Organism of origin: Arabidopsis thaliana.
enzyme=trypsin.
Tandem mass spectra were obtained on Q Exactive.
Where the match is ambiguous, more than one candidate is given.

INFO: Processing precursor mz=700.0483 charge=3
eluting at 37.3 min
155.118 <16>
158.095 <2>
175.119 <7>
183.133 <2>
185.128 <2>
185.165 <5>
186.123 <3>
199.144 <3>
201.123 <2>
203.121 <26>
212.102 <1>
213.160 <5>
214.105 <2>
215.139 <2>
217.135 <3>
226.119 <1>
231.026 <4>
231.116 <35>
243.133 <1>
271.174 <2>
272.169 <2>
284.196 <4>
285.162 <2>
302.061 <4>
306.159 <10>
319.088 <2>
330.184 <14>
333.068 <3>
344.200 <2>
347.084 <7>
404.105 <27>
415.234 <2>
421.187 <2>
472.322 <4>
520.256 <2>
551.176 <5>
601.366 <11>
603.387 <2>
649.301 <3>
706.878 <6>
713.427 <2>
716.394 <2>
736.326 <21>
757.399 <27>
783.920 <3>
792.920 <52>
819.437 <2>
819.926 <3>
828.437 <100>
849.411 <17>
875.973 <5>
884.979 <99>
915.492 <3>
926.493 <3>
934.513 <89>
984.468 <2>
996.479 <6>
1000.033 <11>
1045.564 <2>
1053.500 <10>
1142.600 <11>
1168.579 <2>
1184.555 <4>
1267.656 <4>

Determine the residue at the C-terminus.
R (arginine).

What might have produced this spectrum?
VMVLAATNRPSELDEAILR
Est. probability: 0.99

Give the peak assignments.
175.119 -> y1; 185.128 -> internal LA; 185.165 -> internal VL-CO; 203.121 -> a2; 213.160 -> internal VL; 215.139 -> internal EL-CO; 231.116 -> b2; 243.133 -> internal EL; 271.174 -> y2-NH3; 284.196 -> internal VLA; 330.184 -> b3; 344.200 -> internal MVL; 415.234 -> internal MVLA; 472.322 -> y4; 601.366 -> y5; 706.878 -> y12^2; 716.394 -> y6; 757.399 -> y13^2; 783.920 -> y14-H2O^2; 792.920 -> y14^2; 819.437 -> y15-H2O^2; 819.926 -> y15-NH3^2; 828.437 -> y15^2; 875.973 -> y16-H2O^2; 884.979 -> y16^2; 934.513 -> y17^2; 1000.033 -> y18^2; 1142.600 -> y10

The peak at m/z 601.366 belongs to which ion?
The identity of the m/z 601.366 peak is y5: the last 5 residues (EAILR), charge 1+.